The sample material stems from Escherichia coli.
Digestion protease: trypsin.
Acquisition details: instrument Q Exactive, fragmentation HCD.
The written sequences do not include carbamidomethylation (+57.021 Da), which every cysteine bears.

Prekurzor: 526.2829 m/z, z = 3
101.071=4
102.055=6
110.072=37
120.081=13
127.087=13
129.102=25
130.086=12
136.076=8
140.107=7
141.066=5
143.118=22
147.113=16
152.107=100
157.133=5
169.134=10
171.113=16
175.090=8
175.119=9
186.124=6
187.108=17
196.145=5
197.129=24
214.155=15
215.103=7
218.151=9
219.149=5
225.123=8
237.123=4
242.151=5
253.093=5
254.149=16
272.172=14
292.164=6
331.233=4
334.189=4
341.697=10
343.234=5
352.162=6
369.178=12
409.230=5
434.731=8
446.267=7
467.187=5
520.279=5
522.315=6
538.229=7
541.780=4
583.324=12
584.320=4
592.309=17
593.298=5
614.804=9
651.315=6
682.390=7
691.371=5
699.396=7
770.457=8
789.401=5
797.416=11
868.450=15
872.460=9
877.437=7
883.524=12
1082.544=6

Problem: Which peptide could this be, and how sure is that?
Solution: QLGK[+68.0262]DVADVHDIAK
Confidence in the match: 99%

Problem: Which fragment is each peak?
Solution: 101.071 -> a1, 110.072 -> imm H, 129.102 -> y1-H2O, 130.086 -> y1-NH3, 147.113 -> y1, 214.155 -> a2, 218.151 -> y2, 225.123 -> b2-NH3, 242.151 -> b2, 292.164 -> y5^2, 331.233 -> y3, 341.697 -> y6^2, 352.162 -> int. DVH, 369.178 -> int. GK[+68.0262]D, 434.731 -> y8^2, 446.267 -> y4, 467.187 -> int. DVHD, 520.279 -> precursor-H2O^3, 541.780 -> y10^2, 583.324 -> y5, 592.309 -> b5-H2O, 593.298 -> b5-NH3, 614.804 -> b11-H2O^2, 682.390 -> y6, 691.371 -> b6-H2O, 797.416 -> y7, 868.450 -> y8, 877.437 -> b8-H2O, 1082.544 -> y10

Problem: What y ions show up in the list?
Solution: y1, y2, y3, y4, y5, y6, y7, y8 and y10.

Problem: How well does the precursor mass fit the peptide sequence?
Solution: With a calculated m/z of 526.2825, the error comes to +0.8 ppm.